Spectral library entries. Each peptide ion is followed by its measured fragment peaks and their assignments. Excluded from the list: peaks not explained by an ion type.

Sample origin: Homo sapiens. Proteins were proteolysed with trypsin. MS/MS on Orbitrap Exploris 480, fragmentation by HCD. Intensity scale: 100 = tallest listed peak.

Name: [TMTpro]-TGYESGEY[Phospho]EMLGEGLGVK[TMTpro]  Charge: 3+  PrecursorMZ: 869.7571
moz:102.055 | height:16 | assignment:imm E
moz:104.053 | height:17 | assignment:imm M
moz:171.113 | height:12 | assignment:LG internal
moz:187.071 | height:16 | assignment:GE internal
moz:216.042 | height:48 | assignment:imm Y(ph)
moz:244.093 | height:12 | assignment:GEG internal
moz:305.214 | height:12 | assignment:tag ion
moz:357.177 | height:7 | assignment:LGEG internal
moz:373.079 | height:35 | assignment:EY[Phospho] internal
moz:406.262 | height:11 | assignment:b1
moz:430.101 | height:10 | assignment:GEY[Phospho] internal
moz:451.319 | height:100 | assignment:y1
moz:517.133 | height:11 | assignment:SGEY[Phospho] internal
moz:550.388 | height:38 | assignment:y2
moz:559.143 | height:10 | assignment:GEY[Phospho]E internal
moz:607.409 | height:100 | assignment:y3
moz:626.347 | height:19 | assignment:b3
moz:720.493 | height:16 | assignment:y4
moz:755.388 | height:47 | assignment:b4
moz:777.515 | height:41 | assignment:y5
moz:824.411 | height:9 | assignment:b5-H2O
moz:842.420 | height:36 | assignment:b5
moz:899.442 | height:29 | assignment:b6
moz:906.557 | height:7 | assignment:y6
moz:963.579 | height:23 | assignment:y7
moz:1010.474 | height:7 | assignment:b7-H2O
moz:1028.484 | height:56 | assignment:b7
moz:1271.514 | height:12 | assignment:b8
moz:1400.556 | height:27 | assignment:b9
moz:1531.597 | height:17 | assignment:b10
moz:1532.601 | height:21 | assignment:b10 M+1
Estimated probability: 0.99